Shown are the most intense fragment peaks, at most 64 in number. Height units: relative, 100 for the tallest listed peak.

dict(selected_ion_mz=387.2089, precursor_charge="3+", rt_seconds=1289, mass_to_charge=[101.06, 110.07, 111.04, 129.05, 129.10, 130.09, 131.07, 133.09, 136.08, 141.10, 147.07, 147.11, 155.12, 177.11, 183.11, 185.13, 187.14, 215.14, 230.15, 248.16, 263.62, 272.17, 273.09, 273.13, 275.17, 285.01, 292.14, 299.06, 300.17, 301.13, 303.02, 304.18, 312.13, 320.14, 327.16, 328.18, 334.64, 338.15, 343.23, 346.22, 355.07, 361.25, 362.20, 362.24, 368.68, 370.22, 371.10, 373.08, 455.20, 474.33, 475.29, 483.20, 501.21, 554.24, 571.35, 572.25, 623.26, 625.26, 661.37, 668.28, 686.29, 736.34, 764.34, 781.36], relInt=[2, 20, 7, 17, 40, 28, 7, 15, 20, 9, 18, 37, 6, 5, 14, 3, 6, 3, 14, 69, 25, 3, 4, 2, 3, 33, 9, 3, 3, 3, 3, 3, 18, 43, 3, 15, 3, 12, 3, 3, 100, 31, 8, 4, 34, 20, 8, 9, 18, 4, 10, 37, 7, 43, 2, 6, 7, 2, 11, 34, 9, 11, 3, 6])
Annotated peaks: y1 = 147.11; y2 = 248.16; y3 = 361.25; y4 = 474.33; b3 = 338.15; b4 = 501.21; b5 = 572.25; b6 = 686.29; y1-H2O = 129.10; y1-NH3 = 130.09; y2-H2O = 230.15; y3-H2O = 343.23; y5-NH3 = 571.35; b3-H2O = 320.14; b4-H2O = 483.20; b5-H2O = 554.24; b6-H2O = 668.28; b6-H2O^2+ = 334.64; b7-H2O = 781.36; internal-LT-CO = 187.14; internal-LT = 215.14; internal-HY-CO = 273.13; internal-HY = 301.13; imm(H) = 110.07; imm(Y) = 136.08
Call: EAHYANLLTK - 99%
Monoisotopic mass: 1158.6033 Da; Matched intensity: 50%; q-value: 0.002; Protein: Magnesium-transporting ATPase, P-type 1 (mgtA1, Q180M4); Location: 401-410; Protein's organism: Clostridioides difficile; Precursor neutral mass: 1158.605 Da; Order not shown by the fragments: E1-H3

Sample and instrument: Sample species: Clostridioides difficile 630. Recorded for this sample: strain: 630Δerm; genotype: wild type; material: cells; medium: brain heart infusion; treatment: none (control, before nisin); time: 0 min; extract: membrane fraction; method: Q Exactive, top10 DDA. Enzyme used for proteolysis: trypsin. Fragmentation | HCD.